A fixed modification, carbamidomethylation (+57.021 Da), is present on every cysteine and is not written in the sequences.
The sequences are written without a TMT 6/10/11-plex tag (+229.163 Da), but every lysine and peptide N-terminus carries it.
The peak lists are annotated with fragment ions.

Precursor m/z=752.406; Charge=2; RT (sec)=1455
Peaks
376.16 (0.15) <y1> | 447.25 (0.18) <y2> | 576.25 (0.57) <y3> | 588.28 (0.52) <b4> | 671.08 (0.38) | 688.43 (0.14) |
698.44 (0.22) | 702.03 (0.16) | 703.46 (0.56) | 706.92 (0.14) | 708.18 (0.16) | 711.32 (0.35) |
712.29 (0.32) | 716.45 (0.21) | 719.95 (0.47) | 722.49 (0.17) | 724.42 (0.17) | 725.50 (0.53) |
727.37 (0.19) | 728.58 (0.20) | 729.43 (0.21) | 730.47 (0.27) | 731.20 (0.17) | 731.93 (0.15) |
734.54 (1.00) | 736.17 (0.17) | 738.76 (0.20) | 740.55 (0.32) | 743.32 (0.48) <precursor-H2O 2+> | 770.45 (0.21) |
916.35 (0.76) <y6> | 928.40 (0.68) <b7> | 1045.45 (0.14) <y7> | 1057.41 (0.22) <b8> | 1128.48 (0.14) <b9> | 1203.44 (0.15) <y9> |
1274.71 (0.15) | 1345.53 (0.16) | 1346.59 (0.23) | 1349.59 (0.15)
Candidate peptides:
1) AGTEPQDEAK | 99%
PTMs: only the fixed ones | Chemical formula: C58[13C]8H108N14[15N]2O23 | Cleavages seen: 6 of 9 | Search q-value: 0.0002 | Source protein: Ran-specific GTPase-activating protein (A0A8D1A261) | Protein positions: 190-199 | Neutral mass: 1502.797 Da | Residues the ladder does not order: G2-T3, P5-D7

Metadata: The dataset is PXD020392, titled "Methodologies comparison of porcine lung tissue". The sample was sourced from Sus scrofa domesticus. Conditions of this sample: material: lung tissue; tmt mix: control and hydrogen sulfide inhalation lung samples; fraction: fraction 4. The protein sample was treated with trypsin for digestion. Instrument used: Orbitrap Fusion Lumos. Fragmentation used: CID. Fragment tolerance: 0.5 m/z.